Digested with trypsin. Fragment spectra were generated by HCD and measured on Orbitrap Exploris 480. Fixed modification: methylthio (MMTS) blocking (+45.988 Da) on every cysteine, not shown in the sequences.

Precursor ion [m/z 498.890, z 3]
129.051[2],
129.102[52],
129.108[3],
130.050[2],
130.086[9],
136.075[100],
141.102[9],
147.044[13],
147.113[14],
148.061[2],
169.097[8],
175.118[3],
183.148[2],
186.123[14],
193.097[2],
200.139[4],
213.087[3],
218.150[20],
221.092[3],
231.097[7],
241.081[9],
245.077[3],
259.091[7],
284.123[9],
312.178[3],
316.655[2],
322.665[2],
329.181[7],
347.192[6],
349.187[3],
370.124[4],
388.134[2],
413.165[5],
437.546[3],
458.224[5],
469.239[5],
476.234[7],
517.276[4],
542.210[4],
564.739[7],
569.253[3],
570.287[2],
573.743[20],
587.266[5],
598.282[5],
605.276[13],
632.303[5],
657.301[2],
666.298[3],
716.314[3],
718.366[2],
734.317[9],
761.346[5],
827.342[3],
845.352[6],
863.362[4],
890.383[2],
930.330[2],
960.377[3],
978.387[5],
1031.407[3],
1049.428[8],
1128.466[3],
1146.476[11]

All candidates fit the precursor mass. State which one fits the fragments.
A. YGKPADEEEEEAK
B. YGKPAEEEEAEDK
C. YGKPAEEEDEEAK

(A)
The counts of b and y ions that match are 19 for A, 9 for B and 12 for C.

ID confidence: 99%
Annotated peaks: 129.102 y(1)-H2O | 130.086 y(1)-NH3 | 136.075 Y immonium | 141.102 internal PA-CO | 147.113 y(1) | 169.097 internal PA | 186.123 internal GK | 193.097 a(2) | 200.139 y(2)-H2O | 218.150 y(2) | 221.092 b(2) | 231.097 internal EE-CO | 241.081 internal EE-H2O | 245.077 internal DE | 259.091 internal EE | 284.123 internal PAD | 316.655 b(6)++ | 329.181 y(3)-H2O | 347.192 y(3) | 349.187 b(3) | 370.124 internal EEE-H2O | 388.134 internal EEE | 413.165 internal PADE | 458.224 y(4)-H2O | 476.234 y(4) | 517.276 b(5) | 542.210 internal PADEE | 564.739 y(10)-H2O++ | 573.743 y(10)++ | 587.266 y(5)-H2O | 605.276 y(5) | 632.303 b(6) | 657.301 y(12)-H2O++ | 666.298 y(12)++ | 716.314 y(6)-H2O | 734.317 y(6) | 761.346 b(7) | 845.352 y(7)-H2O | 863.362 y(7) | 890.383 b(8) | 960.377 y(8)-H2O | 978.387 y(8) | 1031.407 y(9)-H2O | 1049.428 y(9) | 1128.466 y(10)-H2O | 1146.476 y(10)